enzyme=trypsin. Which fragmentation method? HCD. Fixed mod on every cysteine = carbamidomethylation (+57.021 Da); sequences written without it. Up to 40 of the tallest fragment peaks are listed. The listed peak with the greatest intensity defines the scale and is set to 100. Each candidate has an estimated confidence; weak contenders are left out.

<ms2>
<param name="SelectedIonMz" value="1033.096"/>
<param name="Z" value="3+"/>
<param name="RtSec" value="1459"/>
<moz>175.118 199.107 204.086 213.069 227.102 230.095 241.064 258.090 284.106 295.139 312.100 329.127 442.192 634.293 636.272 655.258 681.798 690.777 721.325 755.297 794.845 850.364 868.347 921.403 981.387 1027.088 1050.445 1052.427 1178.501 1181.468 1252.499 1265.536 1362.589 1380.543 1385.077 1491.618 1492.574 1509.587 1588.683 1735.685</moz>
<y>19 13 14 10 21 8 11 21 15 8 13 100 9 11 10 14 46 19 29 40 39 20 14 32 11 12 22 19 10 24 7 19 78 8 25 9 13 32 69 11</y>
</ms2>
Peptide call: CPAPGDTQHSEEAEPEPSQEAESGSWER
Est. probability: 0.99
Modifications: only the fixed ones
Elemental formula: C126H185N37O53S
Theoretical neutral mass: 3096.2639 Da
Explained intensity: 85%
Bonds covered: 15 of 27
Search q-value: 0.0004
Peak labels: 175.12 [y1]; 199.11 [internal-EP-CO]; 227.10 [internal-EP]; 230.10 [a2]; 258.09 [b2]; 329.13 [b3]; 442.19 [internal-EPSQ]; 634.29 [y5]; 636.27 [internal-PGDTQH]; 655.26 [b12²⁺]; 681.80 [y12²⁺]; 690.78 [b13²⁺]; 721.33 [y6]; 755.30 [b14²⁺]; 794.85 [y14²⁺]; 850.36 [y7]; 868.35 [b16²⁺]; 921.40 [y8]; 1027.09 [prec-H2O³⁺]; 1050.45 [y9]; 1178.50 [y10]; 1252.50 [b24-NH3²⁺]; 1265.54 [y11]; 1362.59 [y12]; 1380.54 [b13]; 1385.08 [y25²⁺]; 1491.62 [y13]; 1509.59 [b14]; 1588.68 [y14]; 1735.69 [b16]